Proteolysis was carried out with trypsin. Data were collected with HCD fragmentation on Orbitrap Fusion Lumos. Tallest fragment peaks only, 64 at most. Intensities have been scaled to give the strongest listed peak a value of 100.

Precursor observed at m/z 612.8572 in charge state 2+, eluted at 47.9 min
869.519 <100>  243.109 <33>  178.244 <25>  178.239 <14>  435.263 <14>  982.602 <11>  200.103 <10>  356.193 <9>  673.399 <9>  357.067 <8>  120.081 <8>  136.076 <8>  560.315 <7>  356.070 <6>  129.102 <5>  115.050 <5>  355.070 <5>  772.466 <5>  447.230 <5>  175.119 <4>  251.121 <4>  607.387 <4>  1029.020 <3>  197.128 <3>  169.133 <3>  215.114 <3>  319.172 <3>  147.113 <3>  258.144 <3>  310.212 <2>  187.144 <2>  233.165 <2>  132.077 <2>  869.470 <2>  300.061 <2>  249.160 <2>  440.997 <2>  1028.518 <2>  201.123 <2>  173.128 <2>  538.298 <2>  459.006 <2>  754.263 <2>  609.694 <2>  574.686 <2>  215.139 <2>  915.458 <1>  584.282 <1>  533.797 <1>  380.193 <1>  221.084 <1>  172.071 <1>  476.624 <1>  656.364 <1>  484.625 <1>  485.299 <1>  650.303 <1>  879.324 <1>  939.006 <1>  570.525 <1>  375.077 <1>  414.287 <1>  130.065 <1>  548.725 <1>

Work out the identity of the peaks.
[(175.12, "y(1) +R"), (319.17, "y(3) +SG"), (447.23, "y(4) +Q"), (560.32, "y(5) +L"), (673.40, "y(6) +L"), (772.47, "y(7) +V"), (869.52, "y(8) +P"), (435.26, "y(8)(2+)"), (982.60, "y(9) +L"), (115.05, "b(1) +(carb)-A"), (243.11, "b(2) +Q"), (356.19, "b(3) +L"), (215.11, "a(2)"), (169.13, "int(PV-28)"), (197.13, "int(PV)"), (310.21, "int(LPV)")]

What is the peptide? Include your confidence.
(carb)-AQLPVLLQSGR
Estimated confidence: probable